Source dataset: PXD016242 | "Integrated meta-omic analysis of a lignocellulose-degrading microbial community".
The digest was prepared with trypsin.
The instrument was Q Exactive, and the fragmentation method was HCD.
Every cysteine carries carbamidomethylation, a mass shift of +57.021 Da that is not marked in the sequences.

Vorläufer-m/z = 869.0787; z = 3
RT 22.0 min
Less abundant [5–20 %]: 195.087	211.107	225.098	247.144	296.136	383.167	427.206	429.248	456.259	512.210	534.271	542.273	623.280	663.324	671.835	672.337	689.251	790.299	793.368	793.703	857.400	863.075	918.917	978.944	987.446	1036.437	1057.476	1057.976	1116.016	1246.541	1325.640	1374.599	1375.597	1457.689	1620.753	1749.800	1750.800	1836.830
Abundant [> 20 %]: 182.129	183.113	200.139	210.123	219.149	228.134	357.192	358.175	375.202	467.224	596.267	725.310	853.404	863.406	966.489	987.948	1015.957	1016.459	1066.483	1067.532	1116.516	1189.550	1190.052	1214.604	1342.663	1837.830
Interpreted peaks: 195.087 (internal GH), 200.139 (a(2)), 210.123 (b(2)-H2O), 211.107 (b(2)-NH3), 219.149 (internal VF-CO), 225.098 (internal HS), 228.134 (b(2)), 247.144 (internal VF), 296.136 (internal TGH), 357.192 (b(3)-H2O), 358.175 (b(3)-NH3), 375.202 (b(3)), 383.167 (internal TGHS), 427.206 (y(6)^2+), 456.259 (b(4)-H2O), 467.224 (y(3)), 534.271 (y(8)^2+), 596.267 (y(4)), 623.280 (b(11)-H2O^2+), 663.324 (y(10)-NH3^2+), 671.835 (y(10)^2+), 672.337 (y(10)^2+ 13C), 725.310 (y(5)), 793.368 (y(19)^3+), 793.703 (y(19)^3+ 13C), 853.404 (y(6)), 863.075 (prec-H2O^3+), 863.406 (prec-NH3^3+), 918.917 (y(14)^2+), 966.489 (y(7)), 987.446 (y(15)^2+), 987.948 (y(15)^2+ 13C), 1015.957 (y(16)^2+), 1016.459 (y(16)^2+ 13C), 1057.476 (y(17)-H2O^2+), 1057.976 (y(17)-NH3^2+), 1066.483 (y(17)^2+), 1067.532 (y(8)), 1116.016 (y(18)^2+), 1116.516 (y(18)^2+ 13C), 1189.550 (y(19)^2+), 1190.052 (y(19)^2+ 13C), 1214.604 (y(9)), 1246.541 (b(11)-NH3), 1325.640 (y(10)-NH3), 1342.663 (y(10)), 1374.599 (b(12)-NH3), 1375.597 (b(12)-NH3 13C), 1457.689 (y(11)), 1620.753 (y(12)), 1749.800 (y(13)), 1750.800 (y(13) 13C), 1836.830 (y(14)), 1837.830 (y(14) 13C)
Best hit: QVFVTGHSEYDQFTLKEEYER
Confidence: firm, 99%
Not ruled out: -
Mods: none
Molecular formula: C117H169N29O39
Monoisotopic mass: 2604.2132 Da
Mass error: +0.4 ppm
Matched intensity: 88%
Protein match: Homoserine O-acetyltransferase (metAA, A3DGI7)
Species: Acetivibrio thermocellus
Precursor neutral mass: 2604.214 Da